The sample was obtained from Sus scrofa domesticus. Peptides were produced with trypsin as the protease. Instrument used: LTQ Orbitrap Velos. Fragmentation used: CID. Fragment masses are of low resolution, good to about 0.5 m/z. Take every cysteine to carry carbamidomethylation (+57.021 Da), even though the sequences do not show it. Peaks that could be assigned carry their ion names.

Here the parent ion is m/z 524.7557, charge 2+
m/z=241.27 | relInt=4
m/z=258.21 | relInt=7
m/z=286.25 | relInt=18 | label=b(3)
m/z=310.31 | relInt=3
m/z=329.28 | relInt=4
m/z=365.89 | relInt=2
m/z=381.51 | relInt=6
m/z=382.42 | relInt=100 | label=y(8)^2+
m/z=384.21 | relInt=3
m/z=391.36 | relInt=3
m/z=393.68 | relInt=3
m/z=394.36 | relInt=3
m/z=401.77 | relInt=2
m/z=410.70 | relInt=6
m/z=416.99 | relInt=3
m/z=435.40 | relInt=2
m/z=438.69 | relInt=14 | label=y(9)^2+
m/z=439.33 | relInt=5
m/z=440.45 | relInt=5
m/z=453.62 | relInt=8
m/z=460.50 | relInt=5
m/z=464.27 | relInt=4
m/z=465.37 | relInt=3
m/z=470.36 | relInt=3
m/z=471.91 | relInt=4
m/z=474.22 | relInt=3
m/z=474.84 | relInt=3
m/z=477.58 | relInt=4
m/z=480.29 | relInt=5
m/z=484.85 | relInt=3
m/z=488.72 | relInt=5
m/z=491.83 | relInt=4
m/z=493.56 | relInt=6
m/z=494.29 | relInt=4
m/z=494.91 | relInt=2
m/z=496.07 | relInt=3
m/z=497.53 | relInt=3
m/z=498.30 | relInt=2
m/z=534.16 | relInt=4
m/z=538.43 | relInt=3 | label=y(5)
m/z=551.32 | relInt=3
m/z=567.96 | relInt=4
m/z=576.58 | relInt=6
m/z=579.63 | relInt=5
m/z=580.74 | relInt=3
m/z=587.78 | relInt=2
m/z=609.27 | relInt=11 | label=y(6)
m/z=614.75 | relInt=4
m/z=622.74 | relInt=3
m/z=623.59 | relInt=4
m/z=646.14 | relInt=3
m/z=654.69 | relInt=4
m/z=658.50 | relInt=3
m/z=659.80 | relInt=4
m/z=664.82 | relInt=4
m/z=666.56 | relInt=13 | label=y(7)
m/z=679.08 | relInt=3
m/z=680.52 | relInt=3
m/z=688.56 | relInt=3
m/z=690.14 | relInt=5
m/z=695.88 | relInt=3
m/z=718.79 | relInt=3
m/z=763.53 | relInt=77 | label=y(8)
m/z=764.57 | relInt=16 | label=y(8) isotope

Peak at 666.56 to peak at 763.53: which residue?
The gap amounts to 96.97; the matching residue is proline (P) at residue mass 97.05.

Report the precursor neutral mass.
Result 1047.497 Da; calc: (m/z − 1.00728) × 2.

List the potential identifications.
DGLPGAGNYGK
P(correct): 0.99

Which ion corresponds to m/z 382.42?
m/z 382.42 corresponds to y(8)^2+, i.e. the last 8 residues (PGAGNYGK), charge 2+.

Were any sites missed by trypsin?
Missed cleavages: none.

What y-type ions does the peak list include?
y5, y6, y7, y8 and y9.